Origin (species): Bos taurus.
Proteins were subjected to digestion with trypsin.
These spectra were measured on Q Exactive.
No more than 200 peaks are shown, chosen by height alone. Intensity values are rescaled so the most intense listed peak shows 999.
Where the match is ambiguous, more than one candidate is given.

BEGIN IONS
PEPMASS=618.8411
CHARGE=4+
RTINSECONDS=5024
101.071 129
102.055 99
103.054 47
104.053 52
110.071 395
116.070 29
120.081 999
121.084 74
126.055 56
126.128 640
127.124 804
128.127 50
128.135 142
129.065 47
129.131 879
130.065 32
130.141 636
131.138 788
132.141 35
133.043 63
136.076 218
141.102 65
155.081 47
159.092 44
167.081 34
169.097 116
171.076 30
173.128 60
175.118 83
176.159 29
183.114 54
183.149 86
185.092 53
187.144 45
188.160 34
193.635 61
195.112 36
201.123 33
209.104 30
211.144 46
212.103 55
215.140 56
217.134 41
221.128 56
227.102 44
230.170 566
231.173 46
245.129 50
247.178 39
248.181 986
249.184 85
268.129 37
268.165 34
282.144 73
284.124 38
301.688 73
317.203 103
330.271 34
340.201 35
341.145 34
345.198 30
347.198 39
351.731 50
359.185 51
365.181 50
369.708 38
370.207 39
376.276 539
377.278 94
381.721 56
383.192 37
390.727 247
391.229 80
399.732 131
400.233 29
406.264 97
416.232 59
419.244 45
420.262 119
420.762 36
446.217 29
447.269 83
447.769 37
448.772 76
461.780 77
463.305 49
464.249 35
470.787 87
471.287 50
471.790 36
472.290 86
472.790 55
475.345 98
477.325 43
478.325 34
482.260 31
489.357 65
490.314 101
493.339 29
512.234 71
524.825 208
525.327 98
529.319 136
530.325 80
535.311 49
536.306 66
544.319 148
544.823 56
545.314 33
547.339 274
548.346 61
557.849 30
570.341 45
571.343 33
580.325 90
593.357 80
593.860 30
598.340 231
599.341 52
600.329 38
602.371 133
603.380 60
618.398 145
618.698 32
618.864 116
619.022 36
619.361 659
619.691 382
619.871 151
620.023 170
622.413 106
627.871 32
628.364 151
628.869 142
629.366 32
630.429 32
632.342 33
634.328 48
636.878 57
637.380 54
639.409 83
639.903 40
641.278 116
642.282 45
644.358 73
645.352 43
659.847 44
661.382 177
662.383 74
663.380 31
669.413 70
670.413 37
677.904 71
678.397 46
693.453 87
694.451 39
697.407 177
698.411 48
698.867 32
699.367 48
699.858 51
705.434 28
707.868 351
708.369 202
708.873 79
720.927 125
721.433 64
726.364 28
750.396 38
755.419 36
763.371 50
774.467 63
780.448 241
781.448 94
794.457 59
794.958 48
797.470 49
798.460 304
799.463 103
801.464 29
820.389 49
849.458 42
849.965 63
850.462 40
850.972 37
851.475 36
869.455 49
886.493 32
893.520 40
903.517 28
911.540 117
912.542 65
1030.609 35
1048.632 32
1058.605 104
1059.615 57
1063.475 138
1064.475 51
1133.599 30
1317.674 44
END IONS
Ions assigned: y1 376.276, y2 490.314, y3 547.339, y4 661.382, y5 774.467, y6 903.517, y8 1133.599, y10 1317.674, y11²⁺ 707.868, b1 317.203, b4 598.340, b5 697.407, b6 798.460, b7 911.540, b8 1058.605, y4-NH3 644.358, y11-H2O²⁺ 698.867, y11-NH3²⁺ 699.367, b4-H2O 580.325, b6-H2O 780.448, b7-H2O 893.520, a4 570.341, a5 669.413, a8 1030.609, internal PPS 282.144, internal PPST 383.192, internal PPSVT 482.260, internal PPSTE 512.234, internal PPSTEE 641.278, immonium E 102.055, immonium F 120.081, cleaved tag 230.170, tag reporter 126.128, tag reporter 127.124, tag reporter 128.127, tag reporter 128.135, tag reporter 129.131, tag reporter 130.141, tag reporter 131.138, immonium F isotope 121.084, tag reporter isotope 132.141, cleaved tag isotope 231.173, y1 isotope 377.278, y3 isotope 548.346, a4 isotope 571.343, b4 isotope 599.341, internal PPSTEE isotope 642.282, y4 isotope 662.383, y4 2nd isotope 663.380, a5 isotope 670.413, b5 isotope 698.411, y11²⁺ isotope 708.369, y11²⁺ 2nd isotope 708.873, b6-H2O isotope 781.448, b6 isotope 799.463, b7 isotope 912.542, b8 isotope 1059.615
Peptide call: (tmt)-SPPSVTLFPPSTEELNGNK(tmt) [secure]
Modifications: a TMT 6/10/11-plex tag on the N-terminus and a TMT 6/10/11-plex tag on K19; Elemental formula: C105[13C]8H180N24[15N]2O35; Precursor error: +1.6 ppm; Intensity explained: 48%; Bonds covered: 14 of 18; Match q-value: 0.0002; Neutral mass: 2471.335 Da; Order taken from the database: P2-S4, P10-S11, T12-E13